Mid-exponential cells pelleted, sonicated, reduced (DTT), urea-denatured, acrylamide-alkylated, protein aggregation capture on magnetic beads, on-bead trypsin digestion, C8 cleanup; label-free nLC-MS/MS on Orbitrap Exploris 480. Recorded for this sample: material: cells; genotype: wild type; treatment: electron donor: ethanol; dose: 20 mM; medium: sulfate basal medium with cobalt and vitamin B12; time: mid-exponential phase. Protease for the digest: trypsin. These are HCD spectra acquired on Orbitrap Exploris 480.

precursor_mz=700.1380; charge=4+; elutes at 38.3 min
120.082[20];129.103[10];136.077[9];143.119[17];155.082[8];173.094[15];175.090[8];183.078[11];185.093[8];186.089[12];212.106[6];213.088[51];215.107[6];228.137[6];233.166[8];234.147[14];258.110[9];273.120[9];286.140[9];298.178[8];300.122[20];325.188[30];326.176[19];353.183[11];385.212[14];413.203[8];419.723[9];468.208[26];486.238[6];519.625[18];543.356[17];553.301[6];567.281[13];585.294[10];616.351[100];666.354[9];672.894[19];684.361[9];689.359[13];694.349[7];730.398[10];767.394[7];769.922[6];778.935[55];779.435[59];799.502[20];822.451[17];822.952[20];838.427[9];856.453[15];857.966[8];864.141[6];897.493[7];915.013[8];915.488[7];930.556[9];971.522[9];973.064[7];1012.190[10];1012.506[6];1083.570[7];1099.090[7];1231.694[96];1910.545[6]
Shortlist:
* EAGIDVVTALNASPDIPGFMGAKPIVSK | 90%
Calculated monoisotopic mass: 2796.4732 Da
Error: +17.8 ppm
Protein: Pyridine nucleotide-disulfide oxidoreductase (C3Y92_12115, A0A4P6HL50)
Position in protein: 361-388
Order not fixed by the main ion series: E1-G3, I4-V6, T8-A9, L10-N11, P17-F19, G21-K23, P24-V26, S27-K28
Labelled peaks: 120.082 [imm(F)] | 129.103 [y1-H2O] | 155.082 [internal PG] | 173.094 [a2] | 183.078 [b2-H2O] | 185.093 [internal SP] | 186.089 [internal NA] | 213.088 [internal PD] | 228.137 [internal LN] | 234.147 [y2] | 258.110 [b3] | 273.120 [internal NAS] | 286.140 [internal GID] | 300.122 [internal SPD] | 326.176 [internal PDI] | 353.183 [b4-H2O] | 385.212 [internal GIDV] | 413.203 [internal SPDI] | 468.208 [b5-H2O] | 519.625 [y15+++] | 543.356 [y5] | 567.281 [b6-H2O] | 585.294 [b6] | 616.351 [y12++] | 666.354 [b7-H2O] | 672.894 [y13++] | 684.361 [b7] | 730.398 [y14++] | 767.394 [b8-H2O] | 769.922 [y15-H2O++] | 778.935 [y15++] | 779.435 [y15++ iso1] | 799.502 [y8] | 822.451 [y16++] | 822.952 [y16++ iso1] | 838.427 [b9-H2O] | 856.453 [b9] | 857.966 [y17++] | 930.556 [y9] | 971.522 [y19++] | 1083.570 [b11] | 1231.694 [y12]